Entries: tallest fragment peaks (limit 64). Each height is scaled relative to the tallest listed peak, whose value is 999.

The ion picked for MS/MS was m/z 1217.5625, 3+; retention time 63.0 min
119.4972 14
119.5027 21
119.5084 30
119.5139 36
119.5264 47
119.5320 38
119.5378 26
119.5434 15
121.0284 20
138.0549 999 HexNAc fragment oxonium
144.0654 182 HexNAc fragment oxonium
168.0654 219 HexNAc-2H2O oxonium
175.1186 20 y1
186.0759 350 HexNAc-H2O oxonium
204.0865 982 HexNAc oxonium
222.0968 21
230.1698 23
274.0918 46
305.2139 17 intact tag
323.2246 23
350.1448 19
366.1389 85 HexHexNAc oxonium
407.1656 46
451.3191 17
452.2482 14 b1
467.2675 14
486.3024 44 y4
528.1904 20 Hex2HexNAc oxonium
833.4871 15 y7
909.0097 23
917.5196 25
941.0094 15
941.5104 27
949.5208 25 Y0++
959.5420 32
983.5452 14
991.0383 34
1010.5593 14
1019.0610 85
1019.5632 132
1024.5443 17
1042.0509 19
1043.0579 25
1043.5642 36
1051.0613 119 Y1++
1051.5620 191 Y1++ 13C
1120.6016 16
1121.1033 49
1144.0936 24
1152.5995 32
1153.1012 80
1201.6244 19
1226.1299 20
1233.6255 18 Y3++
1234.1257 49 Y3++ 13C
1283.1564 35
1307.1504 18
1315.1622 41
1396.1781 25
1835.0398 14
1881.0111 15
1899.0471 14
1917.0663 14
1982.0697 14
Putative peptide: [+304.2071]-M[+15.9949]IENGSLSFLPTLR plus an N-glycan near 1753 Da; its composition is open
P(correct): 90%
Alternatives: n/a

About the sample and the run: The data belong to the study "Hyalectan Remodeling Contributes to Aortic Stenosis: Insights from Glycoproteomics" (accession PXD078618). The material is from Homo sapiens. Sample conditions: material: aortic valve leaflet; extract: guanidine HCl extract, glycopeptide enriched (HILIC-Z); multiplexed groups: control valve, noncalcified and calcified regions of diseased valve, pooled reference. Enzymatic digestion was performed using trypsin. Instrument: Orbitrap Ascend; fragmentation: HCD.